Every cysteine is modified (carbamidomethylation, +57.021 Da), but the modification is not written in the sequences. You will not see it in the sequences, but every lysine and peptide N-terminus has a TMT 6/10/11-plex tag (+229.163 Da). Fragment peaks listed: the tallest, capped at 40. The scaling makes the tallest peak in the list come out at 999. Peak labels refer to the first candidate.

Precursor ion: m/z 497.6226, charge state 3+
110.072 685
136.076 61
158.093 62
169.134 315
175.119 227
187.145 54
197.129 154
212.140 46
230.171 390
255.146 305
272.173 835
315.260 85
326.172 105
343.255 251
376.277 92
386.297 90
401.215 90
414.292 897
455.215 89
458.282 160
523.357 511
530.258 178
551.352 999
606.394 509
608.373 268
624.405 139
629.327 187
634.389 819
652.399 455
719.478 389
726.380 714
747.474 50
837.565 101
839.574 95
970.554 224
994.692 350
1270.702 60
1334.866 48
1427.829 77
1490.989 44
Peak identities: y1 +R 175.119, y2 +P 272.173, y3 +E 401.215, y4 +E 530.258, y5 +V 629.327, y6 +P 726.380, b1 +L 343.255, b2 +A 414.292, b3 +H 551.352, b4 +T 652.399, y1-NH3 158.093, y2-NH3 255.146, b4-H2O 634.389, b5-H2O 747.474, a1 315.260, a2 386.297, a3 523.357, a4 624.405, internal PV-CO 169.134, internal PV 197.129, internal PVE 326.172, internal PVEE 455.215, immonium H 110.072, whole tag 230.171
Call: LAHTLPVEEPR
Certainty: 99%
Mods: only the fixed ones
Calculated monoisotopic mass: 1489.8456 Da
Mass error: +0.3 ppm
Intensity explained: 77%
Backbone bonds with an ion: 10 of 10
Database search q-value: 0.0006
Source protein: Max-binding protein MNT (MNT, Q99583)
Species: Homo sapiens
Measured neutral mass: 1489.846 Da
Order not fixed by the main ion series: none

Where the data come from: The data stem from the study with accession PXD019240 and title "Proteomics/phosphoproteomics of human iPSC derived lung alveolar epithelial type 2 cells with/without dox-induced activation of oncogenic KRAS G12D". The sample originates from Homo sapiens. Sample conditions: strain: iPSC line with NKX2-1 GFP and SFTPC tdTomato reporters; material: iPSC-derived alveolar epithelial type 2 cells; genotype: doxycycline-inducible KRAS G12D in AAVS1; extract: whole proteome; tmt mix: doxycycline vs vehicle. Proteolytic enzyme: trypsin. Instrument = Q Exactive HF-X. Note that fragments of known charge are reported as if singly charged.